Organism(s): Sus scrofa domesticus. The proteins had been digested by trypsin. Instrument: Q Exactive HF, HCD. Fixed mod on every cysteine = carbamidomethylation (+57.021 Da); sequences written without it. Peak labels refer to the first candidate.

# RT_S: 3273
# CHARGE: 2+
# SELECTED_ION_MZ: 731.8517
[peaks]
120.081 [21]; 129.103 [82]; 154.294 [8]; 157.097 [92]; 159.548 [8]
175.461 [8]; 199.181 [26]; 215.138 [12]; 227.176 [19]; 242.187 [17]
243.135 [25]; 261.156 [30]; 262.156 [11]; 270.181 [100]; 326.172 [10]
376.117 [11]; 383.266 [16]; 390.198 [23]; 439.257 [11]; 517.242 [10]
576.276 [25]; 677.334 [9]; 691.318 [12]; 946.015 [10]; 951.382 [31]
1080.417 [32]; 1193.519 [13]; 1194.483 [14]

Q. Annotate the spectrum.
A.
mz,ion
270.181,b2
157.097,b1
129.103,a1
1080.417,y9
951.382,y8
261.156,y3
199.181,internal LI-CO
243.135,internal IE
576.276,y5
390.198,y4
227.176,internal LI
242.187,a2
383.266,b3
1193.519,y10
215.138,internal IE-CO
691.318,y6
376.117,internal MED

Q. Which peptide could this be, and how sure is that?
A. (+43.01)-LLIEMEDWEGGK
ID confidence: 0.85
Competing matches: anything else (0.15)

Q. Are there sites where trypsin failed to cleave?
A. None were missed.

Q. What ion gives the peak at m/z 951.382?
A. m/z 951.382 is assigned as y8, that is, the last 8 residues (MEDWEGGK), charge 1+.

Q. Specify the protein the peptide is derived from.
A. Fibrinogen beta chain (A0A8D0Z5X4), residues 344 to 355; number of other genes with the same peptide: 8.

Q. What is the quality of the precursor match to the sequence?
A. The m/z calculates to 731.8478, so the error is +5.4 ppm.